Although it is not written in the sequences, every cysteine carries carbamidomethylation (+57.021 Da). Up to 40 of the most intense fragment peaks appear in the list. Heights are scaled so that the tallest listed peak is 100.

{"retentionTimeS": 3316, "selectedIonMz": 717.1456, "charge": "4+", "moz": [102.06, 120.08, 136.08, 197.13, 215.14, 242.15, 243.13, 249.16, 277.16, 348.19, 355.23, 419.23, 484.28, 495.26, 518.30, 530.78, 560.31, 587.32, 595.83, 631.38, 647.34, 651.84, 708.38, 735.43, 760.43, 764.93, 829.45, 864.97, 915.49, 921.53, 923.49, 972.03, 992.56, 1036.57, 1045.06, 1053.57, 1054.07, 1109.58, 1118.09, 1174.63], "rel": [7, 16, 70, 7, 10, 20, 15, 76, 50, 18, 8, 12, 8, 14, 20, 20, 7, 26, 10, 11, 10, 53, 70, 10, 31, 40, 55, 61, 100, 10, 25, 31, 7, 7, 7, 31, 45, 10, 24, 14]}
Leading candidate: YLAAVLEYLTAEILELAGNASRDNKK
Confidence: 0.99
Mods: none
Calculated mass: 2864.5284 Da
Mass error: +8.7 ppm
Matched intensity: 92%
Backbone bonds with an ion: 16 of 25
Order not shown by the fragments: Y1-L2, G18-K26
Peak labels:
- 102.06: immonium E
- 136.08: immonium Y
- 197.13: int. LT-18
- 215.14: int. LT
- 242.15: int. AAV
- 243.13: int. LE
- 249.16: a2
- 277.16: b2
- 348.19: b3
- 355.23: int. LAAV
- 419.23: b4
- 495.26: y9^2
- 518.30: b5
- 530.78: y10^2
- 587.32: y11^2
- 631.38: b6
- 651.84: y12^2
- 708.38: y13^2
- 760.43: b7
- 764.93: y14^2
- 829.45: y15^2
- 864.97: y16^2
- 915.49: y17^2
- 923.49: b8
- 972.03: y18^2
- 1036.57: b9
- 1053.57: y19^2
- 1054.07: y19^2+i
- 1109.58: y20-17^2
- 1118.09: y20^2
- 1174.63: y21^2

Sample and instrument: The sample originates from Homo sapiens. The sample: clinical group: histologically normal; time: fetal; material: ovary; extract: basic reversed-phase peptide fractionation; method: basic reversed-phase fractionation, LTQ Orbitrap Velos; fraction: 05. Fragmentation | HCD.